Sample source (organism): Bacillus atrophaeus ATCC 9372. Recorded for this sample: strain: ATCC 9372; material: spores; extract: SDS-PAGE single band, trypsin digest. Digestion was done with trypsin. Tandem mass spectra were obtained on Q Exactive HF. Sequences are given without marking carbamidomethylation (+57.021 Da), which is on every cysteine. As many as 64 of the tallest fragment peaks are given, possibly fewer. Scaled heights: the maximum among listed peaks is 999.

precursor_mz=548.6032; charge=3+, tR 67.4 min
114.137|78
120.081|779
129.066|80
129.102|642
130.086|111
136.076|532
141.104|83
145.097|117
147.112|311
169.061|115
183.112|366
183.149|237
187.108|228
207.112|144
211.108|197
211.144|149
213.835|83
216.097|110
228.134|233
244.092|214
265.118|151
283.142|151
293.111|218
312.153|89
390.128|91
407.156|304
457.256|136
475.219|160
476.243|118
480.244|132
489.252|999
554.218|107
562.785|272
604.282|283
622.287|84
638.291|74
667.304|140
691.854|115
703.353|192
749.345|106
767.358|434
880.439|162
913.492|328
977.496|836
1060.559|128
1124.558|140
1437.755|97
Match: LNEYFPIEEM(+15.99)KSK
ID confidence: high, 99%
Not ruled out: none found
Modified residues: oxidation on M10
Precursor error: -2.1 ppm
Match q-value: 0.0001
Protein's organism: Bacillus atrophaeus
Assigned peaks:
114.137|78 "n/a"
120.081|779 "F immonium"
129.066|80 "n/a"
129.102|642 "y1-18"
130.086|111 "y1-17"
136.076|532 "Y immonium"
141.104|83 "n/a"
145.097|117 "n/a"
147.112|311 "y1"
169.061|115 "n/a"
183.112|366 "n/a"
183.149|237 "internal PI-28"
187.108|228 "n/a"
207.112|144 "n/a"
211.108|197 "b2-17"
211.144|149 "internal PI"
213.835|83 "n/a"
216.097|110 "internal NE-28"
228.134|233 "b2"
244.092|214 "internal NE"
265.118|151 "internal EY-28"
283.142|151 "n/a"
293.111|218 "internal EY"
312.153|89 "n/a"
390.128|91 "n/a"
407.156|304 "internal NEY"
457.256|136 "n/a"
475.219|160 "n/a"
476.243|118 "n/a"
480.244|132 "y8-18^2+"
489.252|999 "y8^2+"
554.218|107 "n/a"
562.785|272 "y9^2+"
604.282|283 "n/a"
622.287|84 "n/a"
638.291|74 "n/a"
667.304|140 "b5"
691.854|115 "n/a"
703.353|192 "n/a"
749.345|106 "b12^2+"
767.358|434 "y6"
880.439|162 "y7"
913.492|328 "y8-64"
977.496|836 "y8"
1060.559|128 "y9-64"
1124.558|140 "y9"
1437.755|97 "n/a"